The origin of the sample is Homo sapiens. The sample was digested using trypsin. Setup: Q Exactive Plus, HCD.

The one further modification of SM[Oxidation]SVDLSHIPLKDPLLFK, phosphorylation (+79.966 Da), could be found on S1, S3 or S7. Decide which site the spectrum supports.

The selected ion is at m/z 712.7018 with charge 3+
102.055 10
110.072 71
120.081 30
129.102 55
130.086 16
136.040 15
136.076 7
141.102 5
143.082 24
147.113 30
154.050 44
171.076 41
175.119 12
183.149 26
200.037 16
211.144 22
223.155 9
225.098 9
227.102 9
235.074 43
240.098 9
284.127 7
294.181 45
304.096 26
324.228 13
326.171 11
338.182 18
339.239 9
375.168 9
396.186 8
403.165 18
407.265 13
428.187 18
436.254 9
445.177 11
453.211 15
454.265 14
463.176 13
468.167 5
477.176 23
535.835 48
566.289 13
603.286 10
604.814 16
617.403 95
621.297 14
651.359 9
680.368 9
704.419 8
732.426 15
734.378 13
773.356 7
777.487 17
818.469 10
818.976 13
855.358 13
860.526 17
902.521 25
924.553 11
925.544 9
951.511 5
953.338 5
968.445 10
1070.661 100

S3, not S1, is consistent with b2 at 235.074 and y16²⁺ at 951.511. The signal assigned to y12²⁺ at 704.419 and y14²⁺ at 818.469 is compatible with S3 and not with S7. The modification is on S3: SM[Oxidation]S[Phospho]VDLSHIPLKDPLLFK.

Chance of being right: 0.90
Other contenders: SM[Oxidation]SVDLS[Phospho]HIPLKDPLLFK (0.05)
Fragment assignments for the first candidate: 147.11: y1, 294.18: y2, 407.27: y3, 617.40: y5, 732.43: y6, 860.53: y7, 1070.66: y9, 535.84: y9²⁺, 704.42: y12²⁺, 818.47: y14²⁺, 951.51: y16²⁺, 235.07: b2, 953.34: b8, 477.18: b8²⁺, 129.10: y1-H2O, 130.09: y1-NH3, 902.52: y16-H3PO4²⁺, 171.08: b2-CH4SO, 304.10: b3-H3PO4, 403.17: b4-H3PO4, 855.36: b8-H3PO4, 428.19: b8-H3PO4²⁺, 468.17: b8-H2O²⁺, 968.45: b9-H3PO4, 183.15: int IP-CO, 211.14: int IP, 225.10: int SH, 324.23: int IPL, 326.17: int DPL, 338.18: int LSH, 339.24: int PLK, 453.21: int DLSH, 454.27: int PLKD, 110.07: immonium H, 120.08: immonium F, 818.98: y14²⁺+i